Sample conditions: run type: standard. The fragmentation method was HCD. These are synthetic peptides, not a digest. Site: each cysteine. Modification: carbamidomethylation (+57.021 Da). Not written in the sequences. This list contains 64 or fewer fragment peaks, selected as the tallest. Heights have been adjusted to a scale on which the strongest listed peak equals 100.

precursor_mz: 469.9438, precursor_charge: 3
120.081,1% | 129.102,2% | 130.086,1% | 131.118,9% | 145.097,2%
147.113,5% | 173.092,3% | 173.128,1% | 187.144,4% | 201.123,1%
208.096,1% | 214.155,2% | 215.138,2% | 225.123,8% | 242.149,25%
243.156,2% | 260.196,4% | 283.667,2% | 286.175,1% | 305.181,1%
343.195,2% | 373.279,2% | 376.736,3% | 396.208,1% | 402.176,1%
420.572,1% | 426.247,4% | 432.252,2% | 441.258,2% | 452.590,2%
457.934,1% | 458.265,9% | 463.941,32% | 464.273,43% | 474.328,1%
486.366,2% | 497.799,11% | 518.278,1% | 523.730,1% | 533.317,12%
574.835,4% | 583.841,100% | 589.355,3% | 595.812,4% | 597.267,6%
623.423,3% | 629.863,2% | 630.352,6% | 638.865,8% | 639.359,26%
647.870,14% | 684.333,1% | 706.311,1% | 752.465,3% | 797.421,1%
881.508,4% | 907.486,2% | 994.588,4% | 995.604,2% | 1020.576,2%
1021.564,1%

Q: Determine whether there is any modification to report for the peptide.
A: Negative.

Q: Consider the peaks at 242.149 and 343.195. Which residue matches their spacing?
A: They sit 101.046 apart, and that matches threonine (T) (residue mass 101.048).

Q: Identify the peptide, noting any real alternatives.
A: LQTALEEHLILK (prob. 0.99)

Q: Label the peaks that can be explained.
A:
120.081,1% ? | 129.102,2% y1-H2O+ | 130.086,1% y1-NH3+ | 131.118,9% ? | 145.097,2% int(TA-CO)
147.113,5% y1+ | 173.092,3% int(TA) | 173.128,1% ? | 187.144,4% y3++ | 201.123,1% ?
208.096,1% ? | 214.155,2% a2+ | 215.138,2% ? | 225.123,8% b2-NH3+ | 242.149,25% b2+
243.156,2% ? | 260.196,4% y2+ | 283.667,2% ? | 286.175,1% int(TAL) | 305.181,1% ?
343.195,2% b3+ | 373.279,2% y3+ | 376.736,3% y6++ | 396.208,1% ? | 402.176,1% ?
420.572,1% ? | 426.247,4% ? | 432.252,2% y7-H2O++ | 441.258,2% y7++ | 452.590,2% ?
457.934,1% ? | 458.265,9% ? | 463.941,32% p-H2O+++ | 464.273,43% p-NH3+++ | 474.328,1% ?
486.366,2% y4+ | 497.799,11% y8++ | 518.278,1% b9++ | 523.730,1% ? | 533.317,12% y9++
574.835,4% y10-H2O++ | 583.841,100% y10++ | 589.355,3% ? | 595.812,4% ? | 597.267,6% ?
623.423,3% y5+ | 629.863,2% ? | 630.352,6% ? | 638.865,8% y11-H2O++ | 639.359,26% y11-NH3++
647.870,14% y11++ | 684.333,1% ? | 706.311,1% ? | 752.465,3% y6+ | 797.421,1% ?
881.508,4% y7+ | 907.486,2% ? | 994.588,4% y8+ | 995.604,2% ? | 1020.576,2% ?
1021.564,1% ?

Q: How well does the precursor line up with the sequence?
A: The mass error is -2.7 ppm, as the calculated m/z is 469.9450.

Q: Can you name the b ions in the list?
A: b2, b3 and b9.

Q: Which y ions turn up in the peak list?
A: y1, y2, y3, y4, y5, y6, y7, y8, y9, y10 and y11.